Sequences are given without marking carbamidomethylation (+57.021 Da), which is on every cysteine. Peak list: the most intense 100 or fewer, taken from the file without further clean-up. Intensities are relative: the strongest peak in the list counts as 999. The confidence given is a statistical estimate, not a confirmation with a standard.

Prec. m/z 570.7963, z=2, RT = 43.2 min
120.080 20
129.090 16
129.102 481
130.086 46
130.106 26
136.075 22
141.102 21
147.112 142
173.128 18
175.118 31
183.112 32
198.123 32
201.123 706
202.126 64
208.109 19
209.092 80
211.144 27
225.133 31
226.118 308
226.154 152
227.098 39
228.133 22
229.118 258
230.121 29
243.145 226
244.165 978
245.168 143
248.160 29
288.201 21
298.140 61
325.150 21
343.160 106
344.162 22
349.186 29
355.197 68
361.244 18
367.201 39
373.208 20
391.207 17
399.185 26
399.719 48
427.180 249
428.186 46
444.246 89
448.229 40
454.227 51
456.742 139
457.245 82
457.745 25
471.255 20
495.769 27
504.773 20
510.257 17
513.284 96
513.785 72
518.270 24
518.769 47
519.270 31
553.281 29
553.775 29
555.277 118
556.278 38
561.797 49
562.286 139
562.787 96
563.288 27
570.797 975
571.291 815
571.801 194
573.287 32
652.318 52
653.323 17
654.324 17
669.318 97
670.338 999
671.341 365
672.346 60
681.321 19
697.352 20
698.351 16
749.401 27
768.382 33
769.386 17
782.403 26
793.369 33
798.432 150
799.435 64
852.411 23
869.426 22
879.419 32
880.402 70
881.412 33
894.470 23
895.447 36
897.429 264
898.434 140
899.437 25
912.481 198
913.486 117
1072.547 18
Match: DLNKPEAEPK
Match confidence: 99%
Modified residues: none; Chemical formula: C49H81N13O18; Calculated mass: 1139.5823 Da; Share of listed intensity explained: 78%; Backbone bonds with an ion: 9 of 9; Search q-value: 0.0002; Stretches of unproven order: none
Fragment annotation: 670.338 -> y6+; 244.165 -> y2+; 570.797 -> precursor++; 201.123 -> a2+; 129.102 -> y1-H2O+; 671.341 -> y6+ M+1; 897.429 -> b8+; 229.118 -> b2+; 427.180 -> int PEAE; 243.145 -> int NK; 912.481 -> y8+; 226.154 -> y2-H2O+; 798.432 -> y7+; 245.168 -> y2+ M+1; 147.112 -> y1+; 898.434 -> b8+ M+1; 456.742 -> y8++; 562.286 -> precursor-NH3++; 555.277 -> y5-H2O+; 913.486 -> y8+ M+1; 343.160 -> b3+; 562.787 -> precursor-NH3++ M+1; 513.284 -> y9++; 444.246 -> y4+; 457.245 -> y8++ M+1; 513.785 -> y9++ M+1; 880.402 -> b8-NH3+; 355.197 -> y3-H2O+; 799.435 -> y7+ M+1; 202.126 -> a2+ M+1; 298.140 -> int PEA; 672.346 -> y6+ M+2; 454.227 -> b4-NH3+; 561.797 -> precursor-H2O++; 399.719 -> y7++; 130.086 -> y1-NH3+; 428.186 -> int PEAE M+1; 448.229 -> y8-NH3++; 556.278 -> y5-H2O+ M+1; 895.447 -> y8-NH3+; 881.412 -> b8-NH3+ M+1; 768.382 -> b7+; 573.287 -> y5+; 879.419 -> b8-H2O+; 230.121 -> b2+ M+1; 563.288 -> precursor-NH3++ M+2; 130.106 -> y1-H2O+ M+1; 899.437 -> b8+ M+2; 457.745 -> y8++ M+2; 894.470 -> y8-H2O+; 228.133 -> int LN; 344.162 -> b3+ M+1; 325.150 -> b3-H2O+; 697.352 -> b6+; 471.255 -> b4+; 504.773 -> y9-NH3++; 373.208 -> y3+; 391.207 -> y7-NH3++; 769.386 -> b7+ M+1; 698.351 -> b6+ M+1

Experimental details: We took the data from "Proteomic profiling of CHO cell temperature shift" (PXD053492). Source organism: Cricetulus griseus. Sample details: strain: CHO-K1 (monoclonal antibody producing); material: cells; medium: SFM-II; treatment: 37 °C (no shift). The peptides result from digestion with trypsin. MS instrument: Orbitrap Eclipse | fragmentation: HCD.